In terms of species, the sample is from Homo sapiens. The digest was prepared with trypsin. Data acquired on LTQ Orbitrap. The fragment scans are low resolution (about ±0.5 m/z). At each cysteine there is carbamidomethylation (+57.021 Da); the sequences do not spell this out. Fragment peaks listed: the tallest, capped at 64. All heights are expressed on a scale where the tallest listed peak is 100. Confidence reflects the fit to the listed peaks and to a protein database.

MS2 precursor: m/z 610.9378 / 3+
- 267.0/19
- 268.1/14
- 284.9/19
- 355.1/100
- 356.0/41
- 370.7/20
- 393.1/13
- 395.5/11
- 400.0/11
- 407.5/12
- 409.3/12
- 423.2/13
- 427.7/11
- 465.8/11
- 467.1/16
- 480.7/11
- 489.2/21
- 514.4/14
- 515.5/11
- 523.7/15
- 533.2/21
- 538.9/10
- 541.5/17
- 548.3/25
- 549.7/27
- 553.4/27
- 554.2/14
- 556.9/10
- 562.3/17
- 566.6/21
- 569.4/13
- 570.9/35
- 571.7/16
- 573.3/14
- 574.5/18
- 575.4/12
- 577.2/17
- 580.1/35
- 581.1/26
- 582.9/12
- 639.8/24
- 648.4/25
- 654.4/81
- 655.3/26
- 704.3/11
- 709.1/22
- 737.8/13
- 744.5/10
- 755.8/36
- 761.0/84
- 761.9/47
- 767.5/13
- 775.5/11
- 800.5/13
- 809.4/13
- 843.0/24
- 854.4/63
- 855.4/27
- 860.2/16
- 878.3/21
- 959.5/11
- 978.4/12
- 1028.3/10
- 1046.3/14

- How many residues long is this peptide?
  It has 15 residues.

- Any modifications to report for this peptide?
  Yes, it is modified: oxidation on M3 and oxidation on M13.

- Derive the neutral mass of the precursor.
  1829.792 Da, which is the difference m/z − 1.00728 multiplied by 3.

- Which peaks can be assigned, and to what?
  393.1 [y3 +M[+15.9949]VK] | 553.4 [y4 +C] | 654.4 [y5 +T] | 767.5 [y6 +I] | 854.4 [y7 +S] | 427.7 [y7 2+] | 878.3 [b7] | 639.8 [b11 2+] | 580.1 [b10-H2O 2+] | 489.2 [b8 2+ or b4-H2O] | 655.3 [y5 isotope] | 855.4 [y7 isotope]

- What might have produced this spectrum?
  EEM[+15.9949]TQNEVSITCM[+15.9949]VK
Match confidence: 99%

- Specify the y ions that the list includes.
  y3, y4, y5, y6 and y7.

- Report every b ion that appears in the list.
  b7 and b11.

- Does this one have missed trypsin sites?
  Missed cleavages: none.